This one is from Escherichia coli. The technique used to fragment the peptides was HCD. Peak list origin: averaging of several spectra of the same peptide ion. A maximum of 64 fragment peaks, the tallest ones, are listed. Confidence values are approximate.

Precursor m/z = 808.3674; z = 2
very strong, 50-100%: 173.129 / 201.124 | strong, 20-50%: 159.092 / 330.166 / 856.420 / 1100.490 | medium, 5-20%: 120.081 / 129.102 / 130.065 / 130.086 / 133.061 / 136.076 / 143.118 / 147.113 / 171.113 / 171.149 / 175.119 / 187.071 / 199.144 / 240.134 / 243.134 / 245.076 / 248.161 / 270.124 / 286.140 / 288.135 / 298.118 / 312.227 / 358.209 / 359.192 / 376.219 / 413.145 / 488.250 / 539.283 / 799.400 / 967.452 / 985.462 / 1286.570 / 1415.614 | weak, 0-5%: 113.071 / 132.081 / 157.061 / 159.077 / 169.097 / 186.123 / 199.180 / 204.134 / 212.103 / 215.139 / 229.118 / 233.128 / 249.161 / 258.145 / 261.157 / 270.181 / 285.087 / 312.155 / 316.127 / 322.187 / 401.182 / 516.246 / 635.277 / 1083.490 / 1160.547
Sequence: SLEWDEGPYYQTK
Confidence in the match: confident, 99%
PTMs: none | Chemical formula: C74H102N16O25 | Theoretical neutral mass: 1614.7202 Da | Share of listed intensity explained: 75% | Bond coverage: 10 of 12 | Protein: Glutamate--tRNA ligase (gltX, P04805) | Position in protein: 65-77
Annotated peaks: 147.11 y1, 248.16 y2, 376.22 y3, 539.28 y4, 799.40 y6, 856.42 y7, 985.46 y8, 1100.49 y9, 1286.57 y10, 1415.61 y11, 201.12 b2, 330.17 b3, 516.25 b4, 129.10 y1-H2O, 130.09 y1-NH3, 358.21 y3-H2O, 359.19 y3-NH3, 967.45 y8-H2O, 635.28 y10-NH3++, 312.16 b3-H2O, 173.13 a2, 488.25 a4, 159.08 internal EG-CO, 187.07 internal EG, 215.14 internal LE-CO, 243.13 internal LE, 245.08 internal DE, 288.14 internal EW-CO, 298.12 internal EW-H2O, 316.13 internal EW, 136.08 Y immonium, 159.09 W immonium, 249.16 y2 iso1